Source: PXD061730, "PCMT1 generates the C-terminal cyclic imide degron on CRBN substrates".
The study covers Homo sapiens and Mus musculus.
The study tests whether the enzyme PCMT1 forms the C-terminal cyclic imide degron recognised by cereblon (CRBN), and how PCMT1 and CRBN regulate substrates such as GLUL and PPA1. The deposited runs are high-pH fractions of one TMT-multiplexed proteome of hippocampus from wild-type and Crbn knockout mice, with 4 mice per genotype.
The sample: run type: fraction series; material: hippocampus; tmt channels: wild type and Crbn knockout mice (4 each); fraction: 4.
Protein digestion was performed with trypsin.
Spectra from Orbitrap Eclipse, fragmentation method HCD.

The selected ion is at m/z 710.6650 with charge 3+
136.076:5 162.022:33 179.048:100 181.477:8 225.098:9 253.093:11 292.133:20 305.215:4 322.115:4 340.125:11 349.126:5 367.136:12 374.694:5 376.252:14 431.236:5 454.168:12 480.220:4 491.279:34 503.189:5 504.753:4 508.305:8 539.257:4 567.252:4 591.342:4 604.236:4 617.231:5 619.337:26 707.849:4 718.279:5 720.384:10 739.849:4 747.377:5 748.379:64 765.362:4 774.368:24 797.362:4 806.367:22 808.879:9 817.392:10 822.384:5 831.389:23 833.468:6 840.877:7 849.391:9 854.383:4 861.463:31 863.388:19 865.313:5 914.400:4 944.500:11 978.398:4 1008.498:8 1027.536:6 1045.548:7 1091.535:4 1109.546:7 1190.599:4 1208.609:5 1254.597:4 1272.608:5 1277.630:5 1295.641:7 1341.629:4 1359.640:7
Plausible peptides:
- (+304.21)-ADQELM(+15.99)TYSHDNIIC(+57.02)	firm
Modifications: a TMTpro tag on the N-terminus, oxidation on M6 and carbamidomethylation on C15
Elemental formula: C83[13C]7H141N21[15N]2O32S2
Monoisotopic mass: 2128.9730 Da
Precursor mass error: +0.1 ppm
Matched intensity: 70%
Bonds covered: 13 of 14
Observed mass: 2128.973 Da
Peptide ends: one end was not made by the enzyme
Fragment annotation: 136.076: immonium Y | 179.048: y1 | 225.098: SH internal | 253.093: HD internal | 292.133: y2 | 305.215: tag ion | 322.115: SHD-H2O internal | 340.125: SHD internal | 367.136: HDN internal | 376.252: b1 | 454.168: SHDN internal | 480.220: HDNI internal | 491.279: b2 | 503.189: YSHD internal | 591.342: a3 | 619.337: b3 | 720.384: a4 | 739.849: b10-H2O++ | 748.379: b4 | 797.362: b11-H2O++ | 806.367: b11++ | 833.468: a5 | 854.383: b12-H2O++ | 861.463: b5 | 863.388: b12++ | 944.500: b6-CH4SO | 1008.498: b6 | 1045.548: b7-CH4SO | 1091.535: b7-H2O | 1109.546: b7 | 1208.609: b8-CH4SO | 1254.597: b8-H2O | 1272.608: b8 | 1295.641: b9-CH4SO | 1341.629: b9-H2O | 1359.640: b9